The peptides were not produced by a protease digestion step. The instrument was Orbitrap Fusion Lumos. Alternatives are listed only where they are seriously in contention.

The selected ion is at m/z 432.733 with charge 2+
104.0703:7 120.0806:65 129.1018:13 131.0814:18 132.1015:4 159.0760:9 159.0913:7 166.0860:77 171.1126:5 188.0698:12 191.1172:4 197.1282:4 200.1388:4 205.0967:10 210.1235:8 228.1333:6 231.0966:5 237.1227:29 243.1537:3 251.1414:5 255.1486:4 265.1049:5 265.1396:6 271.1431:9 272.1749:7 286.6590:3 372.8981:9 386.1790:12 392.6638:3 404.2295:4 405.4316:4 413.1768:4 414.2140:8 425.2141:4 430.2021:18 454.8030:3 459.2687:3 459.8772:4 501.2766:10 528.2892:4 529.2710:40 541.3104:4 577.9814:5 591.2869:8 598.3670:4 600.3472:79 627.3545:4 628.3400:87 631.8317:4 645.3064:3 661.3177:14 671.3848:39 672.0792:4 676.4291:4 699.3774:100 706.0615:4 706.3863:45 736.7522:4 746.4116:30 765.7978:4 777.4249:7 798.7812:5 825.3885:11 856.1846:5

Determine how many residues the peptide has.
Peptide length = 8 residues.

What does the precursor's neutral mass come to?
863.451 Da, found by subtracting 1.00728 from the m/z and multiplying the difference by 2.

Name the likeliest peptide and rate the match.
SADRVVAF
Estimated confidence: 99%

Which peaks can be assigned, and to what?
699.3774: b7, 628.3400: b6, 600.3472: a6, 166.0860: y1, 120.0806: Imm-F, 706.3863: y6, 529.2710: b5, 671.3848: a7, 237.1227: y2, 131.0814: a2, 430.2021: b4, 501.2766: a5, 159.0760: b2, 777.4249: y7, 265.1396: b5++, 171.1126: int. VA, 413.1768: b4-NH3

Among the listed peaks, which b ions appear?
b2, b4, b5, b6 and b7.

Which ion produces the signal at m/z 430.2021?
Peak at m/z 430.2021, assigned b4: the first 4 residues (SADR), charge 1+.